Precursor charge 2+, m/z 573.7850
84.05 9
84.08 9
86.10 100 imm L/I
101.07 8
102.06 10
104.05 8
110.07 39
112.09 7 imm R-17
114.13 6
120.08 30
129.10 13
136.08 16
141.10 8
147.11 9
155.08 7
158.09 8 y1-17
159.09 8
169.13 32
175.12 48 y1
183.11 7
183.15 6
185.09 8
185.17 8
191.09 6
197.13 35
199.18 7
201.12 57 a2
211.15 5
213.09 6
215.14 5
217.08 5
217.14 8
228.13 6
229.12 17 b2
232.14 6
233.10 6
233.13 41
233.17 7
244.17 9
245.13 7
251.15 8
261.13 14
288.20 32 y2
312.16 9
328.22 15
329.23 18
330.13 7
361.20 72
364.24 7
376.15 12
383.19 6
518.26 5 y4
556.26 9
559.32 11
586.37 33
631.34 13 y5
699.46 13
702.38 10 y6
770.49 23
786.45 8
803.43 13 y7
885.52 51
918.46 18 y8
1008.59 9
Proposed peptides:
  DLDTALDDLR [secure, 99%]
Mods: none
Formula: C47H79N13O20
Precursor mass error: -0.9 ppm
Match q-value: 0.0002

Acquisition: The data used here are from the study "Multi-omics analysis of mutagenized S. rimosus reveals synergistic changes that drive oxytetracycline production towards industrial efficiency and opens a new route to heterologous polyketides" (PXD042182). The biological source of the sample is Streptomyces rimosus subsp. rimosus. Sample details: material: cells. Proteolysis was carried out with trypsin. Instrument of acquisition: Q Exactive HF. Peaks come from MaxQuant's processed lists, in which most multiply charged fragments are given as 1+.